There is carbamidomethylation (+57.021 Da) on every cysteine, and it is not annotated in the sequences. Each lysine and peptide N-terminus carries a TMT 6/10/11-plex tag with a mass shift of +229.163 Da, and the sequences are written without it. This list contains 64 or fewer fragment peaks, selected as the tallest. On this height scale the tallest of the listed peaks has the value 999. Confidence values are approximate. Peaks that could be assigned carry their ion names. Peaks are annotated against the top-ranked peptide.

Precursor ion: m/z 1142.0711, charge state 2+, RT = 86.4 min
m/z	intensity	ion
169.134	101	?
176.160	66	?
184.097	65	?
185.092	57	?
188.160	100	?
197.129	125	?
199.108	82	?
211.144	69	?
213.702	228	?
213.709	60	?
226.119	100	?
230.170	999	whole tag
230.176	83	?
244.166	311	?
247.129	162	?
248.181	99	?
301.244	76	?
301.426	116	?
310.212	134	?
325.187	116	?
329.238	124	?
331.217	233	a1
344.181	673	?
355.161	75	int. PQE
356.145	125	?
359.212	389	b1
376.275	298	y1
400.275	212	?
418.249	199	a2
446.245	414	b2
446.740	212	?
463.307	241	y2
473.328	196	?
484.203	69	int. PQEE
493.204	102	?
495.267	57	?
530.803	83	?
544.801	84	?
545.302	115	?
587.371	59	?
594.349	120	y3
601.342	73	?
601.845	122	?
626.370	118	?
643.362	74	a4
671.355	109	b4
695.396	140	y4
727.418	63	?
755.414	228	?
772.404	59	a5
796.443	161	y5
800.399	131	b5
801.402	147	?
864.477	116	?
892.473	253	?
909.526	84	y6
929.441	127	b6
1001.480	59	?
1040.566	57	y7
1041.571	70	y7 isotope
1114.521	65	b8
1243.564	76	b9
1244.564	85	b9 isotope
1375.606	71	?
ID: ESPQEEANEMLTTMSK - confident
Chemical formula: C89[13C]8H161N21[15N]2O35S2 | Precursor mass error: +4.4 ppm | Share of listed intensity explained: 44% | Cleavages seen: 13 of 15 | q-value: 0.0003 | Protein match: Nesprin-1 (Syne1, Q6ZWR6) | Position in protein: 776-791 | Organism: Mus musculus | Precursor neutral mass: 2282.128 Da | Order not shown by the fragments: P3-Q4, A7-N8

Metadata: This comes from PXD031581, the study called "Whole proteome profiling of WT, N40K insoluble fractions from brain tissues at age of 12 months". Organism(s): Mus musculus. Sample details: run type: fraction series; material: hippocampus; time: 12 months of age; extract: RIPA-insoluble fraction (8 M urea, 2% SDS); tmt mix: wild type and N40K transgenic; fraction: 29. Protease used: trypsin. The peptide ions were fragmented by HCD; the mass spectrometer was Q Exactive HF.